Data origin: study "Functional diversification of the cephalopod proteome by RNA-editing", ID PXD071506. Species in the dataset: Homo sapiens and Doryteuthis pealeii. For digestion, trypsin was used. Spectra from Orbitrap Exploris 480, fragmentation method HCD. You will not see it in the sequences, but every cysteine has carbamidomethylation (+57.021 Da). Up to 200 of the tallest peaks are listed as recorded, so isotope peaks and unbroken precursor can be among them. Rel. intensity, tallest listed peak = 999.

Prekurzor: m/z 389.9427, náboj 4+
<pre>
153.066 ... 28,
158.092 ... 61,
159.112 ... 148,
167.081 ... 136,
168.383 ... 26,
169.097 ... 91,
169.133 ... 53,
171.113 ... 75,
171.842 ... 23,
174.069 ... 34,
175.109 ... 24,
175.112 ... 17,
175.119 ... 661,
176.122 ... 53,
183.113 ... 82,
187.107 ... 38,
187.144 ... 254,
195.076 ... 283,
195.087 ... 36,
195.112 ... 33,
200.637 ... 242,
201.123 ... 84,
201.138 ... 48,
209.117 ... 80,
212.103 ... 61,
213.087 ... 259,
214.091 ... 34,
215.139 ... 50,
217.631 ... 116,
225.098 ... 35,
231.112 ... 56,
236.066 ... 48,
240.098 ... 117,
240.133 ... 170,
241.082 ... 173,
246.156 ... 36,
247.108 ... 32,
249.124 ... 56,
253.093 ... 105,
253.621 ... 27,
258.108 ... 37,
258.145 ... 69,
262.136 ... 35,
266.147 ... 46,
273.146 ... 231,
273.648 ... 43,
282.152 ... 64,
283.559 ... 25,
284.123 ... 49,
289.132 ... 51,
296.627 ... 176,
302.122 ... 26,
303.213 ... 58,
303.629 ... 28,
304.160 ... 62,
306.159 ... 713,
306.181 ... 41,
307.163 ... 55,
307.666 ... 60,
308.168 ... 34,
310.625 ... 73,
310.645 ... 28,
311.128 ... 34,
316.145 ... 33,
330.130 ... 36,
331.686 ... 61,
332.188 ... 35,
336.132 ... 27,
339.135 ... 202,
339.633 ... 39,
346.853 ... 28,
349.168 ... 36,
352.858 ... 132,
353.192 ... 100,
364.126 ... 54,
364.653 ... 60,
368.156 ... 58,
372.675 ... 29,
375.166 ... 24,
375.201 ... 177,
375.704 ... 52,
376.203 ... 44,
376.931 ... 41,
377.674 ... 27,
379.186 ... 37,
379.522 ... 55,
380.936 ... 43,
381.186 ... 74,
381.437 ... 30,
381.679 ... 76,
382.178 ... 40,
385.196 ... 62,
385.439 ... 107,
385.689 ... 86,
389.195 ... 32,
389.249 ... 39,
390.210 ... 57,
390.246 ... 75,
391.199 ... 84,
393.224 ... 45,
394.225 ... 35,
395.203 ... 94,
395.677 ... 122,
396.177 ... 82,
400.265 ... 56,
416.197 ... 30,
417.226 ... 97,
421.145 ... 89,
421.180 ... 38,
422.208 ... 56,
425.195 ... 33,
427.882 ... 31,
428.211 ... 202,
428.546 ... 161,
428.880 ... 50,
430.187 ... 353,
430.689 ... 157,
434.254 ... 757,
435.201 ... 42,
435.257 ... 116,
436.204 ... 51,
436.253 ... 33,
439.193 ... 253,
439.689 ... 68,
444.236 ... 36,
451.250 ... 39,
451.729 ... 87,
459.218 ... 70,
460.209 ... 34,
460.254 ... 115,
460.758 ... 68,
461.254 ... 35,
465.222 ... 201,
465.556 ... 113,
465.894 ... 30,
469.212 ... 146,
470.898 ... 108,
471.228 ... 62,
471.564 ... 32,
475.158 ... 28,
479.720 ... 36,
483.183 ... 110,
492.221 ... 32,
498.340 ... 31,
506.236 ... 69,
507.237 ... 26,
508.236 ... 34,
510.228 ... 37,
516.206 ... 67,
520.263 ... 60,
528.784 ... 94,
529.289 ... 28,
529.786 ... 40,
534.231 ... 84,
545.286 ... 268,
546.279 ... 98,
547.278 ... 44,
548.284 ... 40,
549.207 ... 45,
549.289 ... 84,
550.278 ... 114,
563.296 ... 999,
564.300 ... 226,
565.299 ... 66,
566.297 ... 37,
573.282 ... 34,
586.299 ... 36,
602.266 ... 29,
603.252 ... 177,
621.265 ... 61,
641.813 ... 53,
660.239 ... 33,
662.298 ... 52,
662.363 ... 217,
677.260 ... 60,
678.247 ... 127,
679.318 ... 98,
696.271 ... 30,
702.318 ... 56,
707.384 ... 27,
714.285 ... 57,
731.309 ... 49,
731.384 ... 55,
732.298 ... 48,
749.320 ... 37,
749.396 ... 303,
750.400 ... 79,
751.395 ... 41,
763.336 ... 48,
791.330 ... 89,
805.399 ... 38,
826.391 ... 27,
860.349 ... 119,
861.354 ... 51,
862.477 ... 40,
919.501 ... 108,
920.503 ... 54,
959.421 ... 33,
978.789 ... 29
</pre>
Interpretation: QEQDHGLSVEKMR - 0.99
Chemical formula: C63H105N21O23S; Monoisotopic mass: 1555.7413 Da; Intensity explained: 53%; Bond coverage: 11 of 12; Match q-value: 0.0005
Marked peaks: y1-NH3 158.092 | internal-SV-CO 159.112 | internal-SV-H2O 169.097 | internal-GL 171.113 | y1 175.119 | y1 M+1 176.122 | internal-LS-H2O 183.113 | internal-SV 187.107 | internal-HG 195.087 | internal-LS 201.123 | y3-NH3 2+ 209.117 | y3 2+ 217.631 | internal-DH-CO 225.098 | b2-H2O 240.098 | internal-EK-H2O 240.133 | b2-NH3 241.082 | internal-DH 253.093 | b2 258.108 | internal-EK 258.145 | y4-H2O 2+ 273.146 | y4-H2O 2+ M+1 273.648 | y4 2+ 282.152 | y2-NH3 289.132 | y2 306.159 | y2 M+1 307.163 | b5-H2O 2+ 310.625 | b5-H2O 2+ M+1 311.128 | y5 2+ 331.686 | y5 2+ M+1 332.188 | b6-H2O 2+ 339.135 | y9 3+ 352.858 | y9 3+ M+1 353.192 | b3-H2O 368.156 | y6 2+ 375.201 | y6 2+ M+1 375.704 | y6 2+ M+2 376.203 | p-H2O 4+ 385.439 | p-NH3 4+ 385.689 | internal-HGLS 395.203 | b7-H2O 2+ 395.677 | b7-H2O 2+ M+1 396.177 | y3-NH3 417.226 | y3 434.254 | y3 M+1 435.257 | b8-H2O 2+ 439.193 | b8-NH3 2+ 439.689 | y8-H2O 2+ 451.250 | y8 2+ 460.254 | y8 2+ M+1 460.758 | b4-H2O 483.183 | y9 2+ 528.784 | y9 2+ M+1 529.289 | y4-H2O 545.286 | y4 563.296 | y4 M+1 564.300 | y4 M+2 565.299 | y10 2+ 586.299 | y11-NH3 2+ 641.813 | y5 662.363 | b6-H2O 677.260 | b6-NH3 678.247 | y6-H2O 731.384 | y6 749.396 | y6 M+1 750.400 | b7-NH3 791.330 | y7 862.477 | y8 919.501 | y8 M+1 920.503